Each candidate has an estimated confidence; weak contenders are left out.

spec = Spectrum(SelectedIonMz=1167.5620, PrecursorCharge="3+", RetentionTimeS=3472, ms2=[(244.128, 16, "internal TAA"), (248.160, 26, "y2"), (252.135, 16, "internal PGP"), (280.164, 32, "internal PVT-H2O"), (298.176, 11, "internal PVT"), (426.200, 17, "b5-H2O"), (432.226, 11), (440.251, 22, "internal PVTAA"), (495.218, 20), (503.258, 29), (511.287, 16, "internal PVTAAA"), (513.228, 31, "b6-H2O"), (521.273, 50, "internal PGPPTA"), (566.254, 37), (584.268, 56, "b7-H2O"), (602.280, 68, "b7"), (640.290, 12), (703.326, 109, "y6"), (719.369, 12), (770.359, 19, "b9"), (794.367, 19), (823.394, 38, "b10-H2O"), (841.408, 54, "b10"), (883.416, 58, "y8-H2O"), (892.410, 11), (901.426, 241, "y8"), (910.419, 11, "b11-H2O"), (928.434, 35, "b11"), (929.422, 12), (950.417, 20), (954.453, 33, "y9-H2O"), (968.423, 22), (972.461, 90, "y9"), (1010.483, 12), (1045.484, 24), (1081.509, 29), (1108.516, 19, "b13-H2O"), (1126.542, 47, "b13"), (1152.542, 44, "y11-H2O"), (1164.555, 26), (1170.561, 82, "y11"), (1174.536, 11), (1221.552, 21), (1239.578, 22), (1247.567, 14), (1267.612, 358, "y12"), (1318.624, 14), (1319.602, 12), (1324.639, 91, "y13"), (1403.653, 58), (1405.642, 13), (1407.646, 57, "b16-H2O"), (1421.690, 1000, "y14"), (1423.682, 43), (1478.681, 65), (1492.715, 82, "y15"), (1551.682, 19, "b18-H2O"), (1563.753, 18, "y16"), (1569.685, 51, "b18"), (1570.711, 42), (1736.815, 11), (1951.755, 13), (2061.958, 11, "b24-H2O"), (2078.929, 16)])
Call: SLGDASAPAASPTPDSGSPVTAAAPGPPTAPTPNDETK
Conf.: 0.90
Chemical formula: C148H234N40O58
Monoisotopic mass: 3499.6591 Da
Intensity explained: 82%
Protein match: RhoGAP group protein (SMACR_01245, A0A8S8ZDK2)
Protein positions: 2-39
Protein's organism: Sordaria macrospora

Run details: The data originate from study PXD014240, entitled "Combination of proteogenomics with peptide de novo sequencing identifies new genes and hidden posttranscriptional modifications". Sampled organism(s): Sordaria macrospora. Protease for the digest: trypsin.